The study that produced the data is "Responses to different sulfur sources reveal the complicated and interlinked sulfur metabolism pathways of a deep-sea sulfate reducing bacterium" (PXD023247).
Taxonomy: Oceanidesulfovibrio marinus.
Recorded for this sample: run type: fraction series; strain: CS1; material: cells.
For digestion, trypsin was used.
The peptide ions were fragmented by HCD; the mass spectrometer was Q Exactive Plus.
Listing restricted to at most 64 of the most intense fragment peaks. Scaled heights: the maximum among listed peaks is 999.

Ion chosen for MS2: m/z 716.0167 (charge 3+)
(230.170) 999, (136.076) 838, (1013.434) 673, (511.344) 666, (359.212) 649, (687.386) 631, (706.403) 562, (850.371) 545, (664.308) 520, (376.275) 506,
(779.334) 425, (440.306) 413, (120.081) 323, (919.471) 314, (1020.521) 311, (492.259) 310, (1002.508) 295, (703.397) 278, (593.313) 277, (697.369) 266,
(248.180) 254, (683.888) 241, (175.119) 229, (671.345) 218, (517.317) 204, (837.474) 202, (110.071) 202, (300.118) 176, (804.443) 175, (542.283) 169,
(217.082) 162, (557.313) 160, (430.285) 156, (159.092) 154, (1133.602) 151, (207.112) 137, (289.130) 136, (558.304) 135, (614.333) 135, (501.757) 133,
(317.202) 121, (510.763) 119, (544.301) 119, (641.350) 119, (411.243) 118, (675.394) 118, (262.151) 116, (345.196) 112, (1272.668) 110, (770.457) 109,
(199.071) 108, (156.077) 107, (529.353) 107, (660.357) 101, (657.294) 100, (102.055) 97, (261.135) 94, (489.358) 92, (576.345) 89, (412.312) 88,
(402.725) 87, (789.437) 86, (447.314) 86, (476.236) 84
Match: (+229.16)-SISWTDTLYADGDMVSR (confidence 0.99)
Modified residues: a TMT 6/10/11-plex tag on the N-terminus | Formula: C90[13C]4H145N22[15N]O32S | Error: +1.5 ppm | Share of listed intensity explained: 43% | Cleavages seen: 14 of 16 | Residues whose order the peaks leave open: G12-D13, M14-V15
Peak identities:
| m/z | ion |
|---|---|
| 136.076 | immonium Y |
| 159.092 | immonium W |
| 175.119 | y1 |
| 230.170 | tag ion |
| 262.151 | y2 |
| 317.202 | b1 |
| 430.285 | b2 |
| 492.259 | y4 |
| 517.317 | b3 |
| 664.308 | y6 |
| 703.397 | b4 |
| 779.334 | y7 |
| 804.443 | b5 |
| 850.371 | y8 |
| 919.471 | b6 |
| 1002.508 | b7-H2O |
| 1013.434 | y9 |
| 1020.521 | b7 |
| 1133.602 | b8 |